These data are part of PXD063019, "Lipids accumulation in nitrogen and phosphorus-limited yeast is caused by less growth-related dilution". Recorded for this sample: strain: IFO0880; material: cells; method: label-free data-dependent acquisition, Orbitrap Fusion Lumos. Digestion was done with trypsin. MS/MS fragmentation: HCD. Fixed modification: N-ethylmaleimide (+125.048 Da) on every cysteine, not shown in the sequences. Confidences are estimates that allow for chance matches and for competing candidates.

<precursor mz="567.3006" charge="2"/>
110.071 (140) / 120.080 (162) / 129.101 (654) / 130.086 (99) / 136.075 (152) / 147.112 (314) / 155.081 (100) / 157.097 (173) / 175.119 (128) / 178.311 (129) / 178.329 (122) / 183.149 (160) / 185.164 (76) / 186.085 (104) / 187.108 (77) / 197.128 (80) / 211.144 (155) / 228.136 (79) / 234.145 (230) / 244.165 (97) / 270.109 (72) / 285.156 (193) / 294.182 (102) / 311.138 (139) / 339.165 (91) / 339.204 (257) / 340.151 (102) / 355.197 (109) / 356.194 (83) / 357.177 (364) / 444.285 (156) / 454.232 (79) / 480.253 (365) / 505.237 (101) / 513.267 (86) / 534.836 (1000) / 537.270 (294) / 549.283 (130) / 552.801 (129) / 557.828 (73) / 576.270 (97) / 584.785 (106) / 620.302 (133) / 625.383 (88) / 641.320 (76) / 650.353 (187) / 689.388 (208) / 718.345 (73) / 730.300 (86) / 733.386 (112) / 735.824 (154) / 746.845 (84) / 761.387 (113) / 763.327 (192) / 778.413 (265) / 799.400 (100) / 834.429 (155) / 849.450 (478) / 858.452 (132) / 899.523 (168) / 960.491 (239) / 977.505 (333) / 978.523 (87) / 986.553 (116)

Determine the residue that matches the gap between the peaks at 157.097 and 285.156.
Delta = 128.059; match: glutamine (Q) (residue mass 128.059).

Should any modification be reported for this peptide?
No, there is none to report.

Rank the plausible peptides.
  GVQAQINEFK (very strong)

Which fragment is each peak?
a(2) 129.101; y(7) 849.450; y(8)-H2O++ 480.253; INE internal 357.177; y(8) 977.505; y(1) 147.112; y(4) 537.270; y(6) 778.413; y(8)-NH3 960.491; b(3) 285.156; y(5) 650.353; b(2) 157.097; Imm-F 120.080; y(6)-NH3 761.387; y(2) 294.182; y(1)-NH3 130.086; b(4)-NH3 339.165; b(4) 356.194

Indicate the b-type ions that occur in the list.
b2, b3 and b4.